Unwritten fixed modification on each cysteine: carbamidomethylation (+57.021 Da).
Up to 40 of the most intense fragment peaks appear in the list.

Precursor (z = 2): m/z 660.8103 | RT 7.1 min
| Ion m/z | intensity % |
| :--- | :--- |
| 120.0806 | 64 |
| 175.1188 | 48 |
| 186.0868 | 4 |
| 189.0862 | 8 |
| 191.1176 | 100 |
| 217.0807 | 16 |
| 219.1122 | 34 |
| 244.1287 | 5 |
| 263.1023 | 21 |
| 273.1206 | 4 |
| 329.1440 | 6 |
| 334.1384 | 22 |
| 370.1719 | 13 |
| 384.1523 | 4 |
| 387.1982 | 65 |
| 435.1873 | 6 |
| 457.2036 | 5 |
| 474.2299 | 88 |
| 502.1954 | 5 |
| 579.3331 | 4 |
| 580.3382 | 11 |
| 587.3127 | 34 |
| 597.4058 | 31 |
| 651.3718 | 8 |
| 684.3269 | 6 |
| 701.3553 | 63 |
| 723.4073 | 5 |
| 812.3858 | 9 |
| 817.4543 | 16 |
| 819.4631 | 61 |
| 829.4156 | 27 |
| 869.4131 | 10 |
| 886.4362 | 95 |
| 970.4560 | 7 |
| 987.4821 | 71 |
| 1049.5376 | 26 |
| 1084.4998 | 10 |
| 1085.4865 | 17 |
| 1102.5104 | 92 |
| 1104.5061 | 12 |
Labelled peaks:
immonium F	120.0806
y1	175.1188
internal GQ	186.0868
internal DT-CO	189.0862
a2	191.1176
internal DT	217.0807
b2	219.1122
internal FD	263.1023
y2-NH3	273.1206
b3	334.1384
y3-NH3	370.1719
y3	387.1982
b4	435.1873
y4-NH3	457.2036
y4	474.2299
y5	587.3127
y6-NH3	684.3269
y6	701.3553
y7-NH3	812.3858
y7	829.4156
y8-NH3	869.4131
y8	886.4362
y9-NH3	970.4560
y9	987.4821
y10-H2O	1084.4998
y10-NH3	1085.4865
y10	1102.5104
Candidates: {"AFDTGQNLSPDR": "99%"}
Mods: none | Precursor mass error: -3.4 ppm | Explained intensity: 83% | Bonds covered: 9 of 11 | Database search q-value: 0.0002 | Order not fixed by the main ion series: A1-F2, P10-D11

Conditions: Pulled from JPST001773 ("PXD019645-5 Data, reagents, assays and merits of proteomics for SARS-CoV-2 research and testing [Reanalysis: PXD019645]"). Proteolytic enzyme: trypsin. Measurements were performed with Orbitrap Fusion Lumos as the instrument.